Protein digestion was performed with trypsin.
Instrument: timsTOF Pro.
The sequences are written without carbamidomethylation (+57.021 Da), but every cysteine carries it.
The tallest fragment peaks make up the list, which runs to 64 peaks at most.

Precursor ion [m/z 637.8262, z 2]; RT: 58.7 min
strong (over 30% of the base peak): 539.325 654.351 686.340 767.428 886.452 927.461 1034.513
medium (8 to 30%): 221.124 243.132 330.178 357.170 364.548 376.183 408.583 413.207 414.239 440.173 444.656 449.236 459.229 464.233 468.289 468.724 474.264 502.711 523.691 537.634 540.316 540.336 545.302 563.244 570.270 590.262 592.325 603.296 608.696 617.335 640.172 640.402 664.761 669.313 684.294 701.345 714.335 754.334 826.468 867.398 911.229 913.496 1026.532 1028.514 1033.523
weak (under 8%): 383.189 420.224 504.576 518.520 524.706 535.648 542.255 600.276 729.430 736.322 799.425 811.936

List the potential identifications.
FTVCLDAPVPR (99%)

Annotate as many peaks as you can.
221.124: a2, 330.178: b3-H2O, 383.189: DAPV internal, 464.233: y8^2+, 468.289: y4, 539.325: y5, 603.296: b5-H2O, 654.351: y6, 736.322: b6, 767.428: y7, 927.461: y8, 1026.532: y9

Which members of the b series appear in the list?
b6.

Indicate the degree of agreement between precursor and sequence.
With a calculated m/z of 637.8317, the error comes to -8.7 ppm.

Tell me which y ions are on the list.
y4, y5, y6, y7, y8 and y9.

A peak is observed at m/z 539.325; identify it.
Peak at m/z 539.325, assigned y5: the last 5 residues (APVPR), charge 1+.